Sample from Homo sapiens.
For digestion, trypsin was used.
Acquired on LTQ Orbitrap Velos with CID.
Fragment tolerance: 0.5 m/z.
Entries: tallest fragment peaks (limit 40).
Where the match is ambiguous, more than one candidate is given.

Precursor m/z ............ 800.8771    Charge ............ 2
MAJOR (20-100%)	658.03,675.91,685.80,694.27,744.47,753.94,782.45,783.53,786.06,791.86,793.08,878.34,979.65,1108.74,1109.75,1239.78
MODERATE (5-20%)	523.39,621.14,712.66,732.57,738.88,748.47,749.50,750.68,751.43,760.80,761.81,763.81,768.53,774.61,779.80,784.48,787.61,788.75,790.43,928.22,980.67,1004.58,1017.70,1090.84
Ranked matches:
1) VDFMETENSSSVKK [0.99]
Mods: none
Calculated monoisotopic mass: 1599.7450 Da
Precursor error: -3.4 ppm
Share of listed intensity explained: 42%
Cleavages seen: 7 of 13
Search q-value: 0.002
Measured neutral mass: 1599.740 Da
Stretches of unproven order: N8-K14
Marked peaks:
y12++: 694.27
y7-NH3: 732.57
y7: 749.50
y13++: 751.43
p-H2O++: 791.86
y8: 878.34
y9: 979.65
y9 isotope: 980.67
y10: 1108.74
y10 isotope: 1109.75
y11: 1239.78